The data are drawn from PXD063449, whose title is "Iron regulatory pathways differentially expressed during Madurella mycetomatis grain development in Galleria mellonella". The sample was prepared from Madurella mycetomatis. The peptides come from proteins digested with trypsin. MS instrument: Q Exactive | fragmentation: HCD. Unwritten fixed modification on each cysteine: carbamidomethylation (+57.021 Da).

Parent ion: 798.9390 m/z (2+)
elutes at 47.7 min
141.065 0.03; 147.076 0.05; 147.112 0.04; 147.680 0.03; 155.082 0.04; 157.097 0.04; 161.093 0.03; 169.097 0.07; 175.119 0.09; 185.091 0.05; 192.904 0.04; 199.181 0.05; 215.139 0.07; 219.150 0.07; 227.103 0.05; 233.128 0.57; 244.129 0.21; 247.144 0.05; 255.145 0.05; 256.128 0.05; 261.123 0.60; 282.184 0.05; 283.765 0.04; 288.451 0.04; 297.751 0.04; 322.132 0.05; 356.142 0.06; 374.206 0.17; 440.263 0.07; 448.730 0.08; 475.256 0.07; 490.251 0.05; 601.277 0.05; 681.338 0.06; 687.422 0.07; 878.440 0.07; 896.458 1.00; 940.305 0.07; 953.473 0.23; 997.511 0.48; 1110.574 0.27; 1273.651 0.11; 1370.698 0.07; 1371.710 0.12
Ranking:
* LLPYITPSASNPAPR 0.99
Molecular formula: C73H117N19O21
Calculated monoisotopic mass: 1595.8671 Da
Precursor mass error: -2.3 ppm
Cleavages seen: 7 of 14
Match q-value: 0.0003
Protein's organism: Madurella mycetomatis
Neutral mass: 1595.863 Da
What each peak is:
m/z 157.10: internal-PS-28
m/z 169.10: internal-PA
m/z 175.12: y1
m/z 185.09: internal-PS
m/z 199.18: a2
m/z 215.14: internal-IT
m/z 233.13: internal-PY-28
m/z 255.15: y2-17
m/z 256.13: internal-PSA
m/z 261.12: internal-PY
m/z 374.21: internal-LPY
m/z 440.26: y4
m/z 448.73: y9^2+
m/z 475.26: internal-PYIT
m/z 490.25: y10-18^2+
m/z 878.44: y9-18
m/z 896.46: y9
m/z 997.51: y10
m/z 1110.57: y11
m/z 1273.65: y12
m/z 1370.70: y13